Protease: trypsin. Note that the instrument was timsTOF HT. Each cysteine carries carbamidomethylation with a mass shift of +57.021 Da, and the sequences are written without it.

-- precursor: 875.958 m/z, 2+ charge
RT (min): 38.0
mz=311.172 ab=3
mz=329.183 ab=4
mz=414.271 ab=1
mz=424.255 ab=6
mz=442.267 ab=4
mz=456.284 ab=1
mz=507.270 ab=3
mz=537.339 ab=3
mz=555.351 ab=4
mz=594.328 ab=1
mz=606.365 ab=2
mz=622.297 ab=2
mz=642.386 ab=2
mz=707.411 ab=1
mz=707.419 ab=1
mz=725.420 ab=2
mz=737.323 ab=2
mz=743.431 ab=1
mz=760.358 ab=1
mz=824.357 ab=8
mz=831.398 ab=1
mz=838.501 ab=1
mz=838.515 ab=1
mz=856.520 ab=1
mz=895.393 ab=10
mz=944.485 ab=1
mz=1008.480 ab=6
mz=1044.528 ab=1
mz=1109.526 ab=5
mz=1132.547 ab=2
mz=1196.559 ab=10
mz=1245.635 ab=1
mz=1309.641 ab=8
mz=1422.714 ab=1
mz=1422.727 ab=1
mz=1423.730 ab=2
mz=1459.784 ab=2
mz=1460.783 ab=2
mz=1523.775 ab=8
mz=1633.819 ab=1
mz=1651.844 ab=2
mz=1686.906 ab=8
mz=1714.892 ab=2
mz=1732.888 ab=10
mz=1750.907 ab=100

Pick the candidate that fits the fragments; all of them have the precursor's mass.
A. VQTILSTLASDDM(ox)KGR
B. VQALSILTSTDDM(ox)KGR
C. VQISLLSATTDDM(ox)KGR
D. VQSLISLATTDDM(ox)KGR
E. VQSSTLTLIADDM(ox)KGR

Answer: A, VQTILSTLASDDM(ox)KGR. b and y ions that find a matching peak: 18 for A, 5 for B, 5 for C, 5 for D and 5 for E.

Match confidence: 0.99
Explained peaks: 1750.907 [precursor], 895.393 [y8], 1196.559 [y11], 1523.775 [y14], 1309.641 [y12], 824.357 [y7], 424.255 [b4-H2O], 1008.480 [y9], 1109.526 [y10], 442.267 [b4], 329.183 [b3], 555.351 [b5], 311.172 [b3-H2O], 537.339 [b5-H2O], 507.270 [y4], 1651.844 [y15], 725.420 [b7-H2O], 1460.783 [y14-CH4SO 13C], 642.386 [b6], 622.297 [y5], 737.323 [y6], 1459.784 [y14-CH4SO], 831.398 [y8-CH4SO], 1633.819 [y15-H2O], 944.485 [y9-CH4SO], 743.431 [b7], 414.271 [a4], 838.501 [b8-H2O], 856.520 [b8], 456.284 [int(QTIL)], 760.358 [y7-CH4SO], 1422.727 [y13]